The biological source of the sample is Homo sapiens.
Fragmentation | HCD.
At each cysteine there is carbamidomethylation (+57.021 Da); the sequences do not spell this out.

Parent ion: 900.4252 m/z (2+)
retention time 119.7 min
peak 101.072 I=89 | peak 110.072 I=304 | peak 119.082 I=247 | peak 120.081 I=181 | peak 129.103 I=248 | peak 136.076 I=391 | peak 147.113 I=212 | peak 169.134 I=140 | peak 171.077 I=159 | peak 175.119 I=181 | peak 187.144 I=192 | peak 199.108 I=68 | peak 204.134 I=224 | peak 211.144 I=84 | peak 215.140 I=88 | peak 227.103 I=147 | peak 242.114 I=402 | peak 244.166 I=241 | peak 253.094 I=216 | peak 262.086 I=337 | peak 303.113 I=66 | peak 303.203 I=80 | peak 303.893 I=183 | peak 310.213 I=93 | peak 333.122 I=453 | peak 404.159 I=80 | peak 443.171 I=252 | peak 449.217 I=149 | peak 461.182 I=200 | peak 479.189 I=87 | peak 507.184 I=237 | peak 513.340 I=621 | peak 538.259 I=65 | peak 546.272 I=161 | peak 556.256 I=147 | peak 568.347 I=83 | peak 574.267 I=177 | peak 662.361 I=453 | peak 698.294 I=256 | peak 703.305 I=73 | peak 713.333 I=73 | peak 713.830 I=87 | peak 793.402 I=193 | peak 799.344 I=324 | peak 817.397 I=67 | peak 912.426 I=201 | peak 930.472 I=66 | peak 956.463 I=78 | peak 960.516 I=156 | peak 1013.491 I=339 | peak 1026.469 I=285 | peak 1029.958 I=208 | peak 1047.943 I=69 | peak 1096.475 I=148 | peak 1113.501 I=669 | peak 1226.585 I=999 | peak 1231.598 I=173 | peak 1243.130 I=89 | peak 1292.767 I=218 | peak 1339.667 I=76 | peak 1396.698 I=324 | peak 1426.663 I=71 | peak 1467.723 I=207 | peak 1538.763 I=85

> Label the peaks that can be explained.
{"147.11": "y_1 +K", "538.26": "y_4 +NNY", "698.29": "y_5 +C", "799.34": "y_6 +T", "912.43": "y_7 +L", "1026.47": "y_8 +N", "1113.50": "y_9 +S", "1226.59": "y_10 +L", "1339.67": "y_11 +I", "1396.70": "y_12 +G", "1467.72": "y_13 +A", "1538.76": "y_14 +A", "262.09": "b_2 +TC", "333.12": "b_3 +A", "404.16": "b_4 +A", "461.18": "b_5 +G", "574.27": "b_6 +I", "129.10": "y_1-H2O", "1096.48": "y_9-NH3", "443.17": "b_5-H2O", "556.26": "b_6-H2O", "546.27": "a_6", "187.14": "internal LT-CO", "215.14": "internal LT", "303.11": "internal CAA", "136.08": "imm Y"}

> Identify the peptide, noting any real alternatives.
TCAAGILSNLTCNNYK
P(correct): 99%

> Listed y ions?
y1, y4, y5, y6, y7, y8, y9, y10, y11, y12, y13 and y14.

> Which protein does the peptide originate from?
Catenin beta-1 (CTNNB1, P35222), residues 418 to 433.